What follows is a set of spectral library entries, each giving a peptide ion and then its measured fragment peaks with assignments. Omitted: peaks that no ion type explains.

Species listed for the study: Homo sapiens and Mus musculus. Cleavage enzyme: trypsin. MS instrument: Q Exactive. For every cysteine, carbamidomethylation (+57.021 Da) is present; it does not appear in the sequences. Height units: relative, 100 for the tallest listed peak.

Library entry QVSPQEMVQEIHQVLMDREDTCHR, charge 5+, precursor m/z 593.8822
211.107	17	b2-NH3
217.081	18	internal DT
226.118	34	internal PQ
228.134	43	b2
240.097	16	internal QE-H2O
258.107	23	internal QE
297.156	23	b3-H2O
298.139	15	b3-NH3
315.166	26	b3
355.160	36	internal PQE
357.175	17	internal VQE
442.192	23	internal SPQE
487.212	25	y7 2+
522.266	24	b5-H2O
540.278	18	b5
566.258	40	y13 3+
573.253	26	y4
603.955	21	y14 3+
610.248	34	y9 2+
646.968	17	y15 3+
647.305	28	y15 3+ 13C
651.309	45	b6-H2O
652.299	26	b6-NH3
666.790	31	y10 2+
669.318	61	b6
689.651	54	y16 3+
689.989	75	y16 3+ 13C
716.322	44	y11 2+
722.674	66	y17 3+
723.011	100	y17 3+ 13C
766.355	35	y18 3+
780.355	75	y12 2+
800.363	17	b7
809.370	18	y19 3+
809.704	43	y19 3+ 13C
848.884	96	y13 2+
905.428	41	y14 2+
969.951	49	y15 2+
1033.975	25	y16 2+
How sure: 99%

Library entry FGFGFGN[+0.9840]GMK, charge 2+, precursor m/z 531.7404
84.081	14	immonium K-NH3
104.053	3	immonium M
120.080	100	immonium F
129.102	17	y1-H2O
130.086	5	y1-NH3
147.112	10	y1
177.101	10	a2
205.096	17	b2
278.152	3	y2
335.175	9	y3
381.193	2	a4
409.188	2	b4
450.202	4	y4
507.220	9	y5
654.289	6	y6
711.310	22	y7
858.375	8	y8
915.398	11	y9
How sure: 99%

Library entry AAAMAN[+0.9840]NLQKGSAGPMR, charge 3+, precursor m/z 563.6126
143.081	79	b2
175.089	26	internal AM-CO
175.118	39	y1
203.084	16	internal AM
214.118	55	b3
230.076	12	internal N[+0.9840]N
274.120	7	internal AAM
301.113	8	internal AN[+0.9840]N
402.213	8	y8 2+
460.232	18	y4
522.783	9	y10 2+
531.270	10	y5
571.286	6	y11-NH3 2+
579.803	38	y11 2+
618.301	9	y6
628.808	9	y12-NH3 2+
637.317	56	y12 2+
663.828	6	y13-H2O 2+
664.326	17	y13-NH3 2+
672.835	100	y13 2+
675.321	54	y7
738.355	41	y14 2+
765.362	7	y15-NH3 2+
773.874	43	y15 2+
803.417	32	y8
931.472	20	y9
1044.562	8	y10
How sure: 90%
Not ruled out: AAAMANN[+0.9840]LQKGSAGPMR (confidence 5%)

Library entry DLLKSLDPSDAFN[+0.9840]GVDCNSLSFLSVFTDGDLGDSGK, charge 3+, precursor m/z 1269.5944
291.165	16	y3
300.118	6	internal DPS
342.201	8	b3
348.191	4	internal LSF
371.156	5	internal PSDA
406.192	8	y4
444.247	8	internal KSLD
463.213	26	y5
477.139	4	internal DCNS
518.225	6	internal PSDAF
557.330	10	b5
576.297	29	y6
652.403	8	b6-H2O
670.412	11	b6
691.320	7	y7
748.349	36	y8
767.434	4	b7-H2O
785.439	62	b7
863.371	29	y9
946.401	5	y10-H2O
964.419	50	y10
969.527	6	b9
1016.455	5	b19-H2O 2+
1025.456	7	b19 2+
1084.547	12	b10
1093.478	10	y11-H2O
1111.488	100	y11
1116.505	5	b21-H2O 2+
1155.584	13	b11
1190.033	5	b22-H2O 2+
1192.553	4	y12-H2O
1210.555	33	y12
1279.575	9	y13-H2O
1284.647	4	b12-H2O
1297.588	76	y13
1302.652	20	b12
1392.667	4	y14-H2O
1410.671	31	y14
1417.692	11	b13
1557.740	19	y15
1573.774	12	b15
1626.759	4	y16-H2O
1644.772	30	y16
1688.806	7	b16
1757.856	6	y17
1844.889	4	y18
How sure: 98%